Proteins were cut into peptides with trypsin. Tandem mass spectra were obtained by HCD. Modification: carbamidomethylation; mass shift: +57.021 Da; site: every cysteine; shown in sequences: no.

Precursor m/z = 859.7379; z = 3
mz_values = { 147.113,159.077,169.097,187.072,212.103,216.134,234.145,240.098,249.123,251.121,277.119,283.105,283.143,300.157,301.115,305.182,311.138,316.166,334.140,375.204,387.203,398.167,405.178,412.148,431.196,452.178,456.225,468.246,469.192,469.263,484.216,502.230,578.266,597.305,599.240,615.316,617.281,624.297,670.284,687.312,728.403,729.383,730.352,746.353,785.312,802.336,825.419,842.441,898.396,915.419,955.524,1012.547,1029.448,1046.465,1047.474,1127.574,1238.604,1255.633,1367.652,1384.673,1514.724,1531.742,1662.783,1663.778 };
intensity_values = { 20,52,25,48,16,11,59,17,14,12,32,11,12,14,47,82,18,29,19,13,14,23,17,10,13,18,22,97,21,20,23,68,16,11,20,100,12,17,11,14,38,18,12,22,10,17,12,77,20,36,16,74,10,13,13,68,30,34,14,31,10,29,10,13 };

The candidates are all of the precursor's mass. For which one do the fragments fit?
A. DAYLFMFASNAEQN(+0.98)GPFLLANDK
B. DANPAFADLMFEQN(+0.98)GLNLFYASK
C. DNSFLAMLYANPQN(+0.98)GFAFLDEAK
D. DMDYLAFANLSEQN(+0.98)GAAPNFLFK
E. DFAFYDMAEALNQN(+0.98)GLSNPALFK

It is B, DANPAFADLMFEQN(+0.98)GLNLFYASK. Matching b and y ions: 4 for A, 21 for B, 1 for C, 1 for D and 2 for E.

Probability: 0.99
Assignments:
147.113	y1
159.077	a2
169.097	internal PA
187.072	b2
212.103	internal NP
216.134	y2-H2O
234.145	y2
249.123	internal FE-CO
277.119	internal FE
283.105	b3-H2O
283.143	internal ANP
300.157	internal ADL
301.115	b3
305.182	y3
311.138	internal FY
316.166	internal PAF
334.140	internal FAD
375.204	internal NLF
387.203	internal PAFA
398.167	b4
405.178	internal FEQ
431.196	internal ADLM
452.178	b5-NH3
468.246	y4
469.263	y8-H2O^2+
502.230	internal PAFAD
597.305	y5-H2O
599.240	b6-NH3
615.316	y5
670.284	b7-NH3
687.312	b7
728.403	y6
785.312	b8-NH3
802.336	b8
825.419	y7-NH3
842.441	y7
898.396	b9-NH3
915.419	b9
955.524	y8
1012.547	y9
1046.465	b10
1047.474	b10 iso1
1127.574	y10
1238.604	y11-NH3
1255.633	y11
1367.652	y12-NH3
1384.673	y12
1514.724	y13-NH3
1531.742	y13
1662.783	y14
1663.778	y14 iso1